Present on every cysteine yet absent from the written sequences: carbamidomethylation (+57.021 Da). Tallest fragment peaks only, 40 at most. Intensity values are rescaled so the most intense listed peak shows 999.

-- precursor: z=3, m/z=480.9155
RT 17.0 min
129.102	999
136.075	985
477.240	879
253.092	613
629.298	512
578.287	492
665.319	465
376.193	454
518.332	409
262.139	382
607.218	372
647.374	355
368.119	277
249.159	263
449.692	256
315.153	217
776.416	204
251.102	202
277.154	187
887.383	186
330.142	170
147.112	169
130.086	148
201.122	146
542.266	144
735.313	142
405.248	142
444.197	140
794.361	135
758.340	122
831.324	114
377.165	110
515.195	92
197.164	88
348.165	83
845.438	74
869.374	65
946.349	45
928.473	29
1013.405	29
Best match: KLYIEESTTNSR, 0.99
Chemical formula: C61H101N17O23
Bonds covered: 7 of 11
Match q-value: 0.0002
Neutral mass: 1439.725 Da
Fragment assignments:
- y3 +NSR, 376.193
- y4 +T, 477.240
- y5 +T, 578.287
- y6 +S, 665.319
- y7 +E, 794.361
- b3 +KLY, 405.248
- b4 +I, 518.332
- b5 +E, 647.374
- b6 +E, 776.416
- b7-H2O, 845.438
- internal-LY-CO, 249.159
- internal-LY, 277.154
- Y immonium, 136.075

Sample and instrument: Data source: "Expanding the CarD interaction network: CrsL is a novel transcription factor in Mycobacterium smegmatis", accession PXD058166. Origin (species): Mycolicibacterium smegmatis. Conditions of this sample: material: cells; genotype: wild type (untagged); time: stationary phase (24 h); medium: Middlebrook 7H9 with 0.2% glycerol and 0.05% Tween 80; extract: anti-FLAG immunoprecipitation eluate. The proteins underwent trypsin digestion. MS instrument: Orbitrap Fusion Lumos | fragmentation: HCD.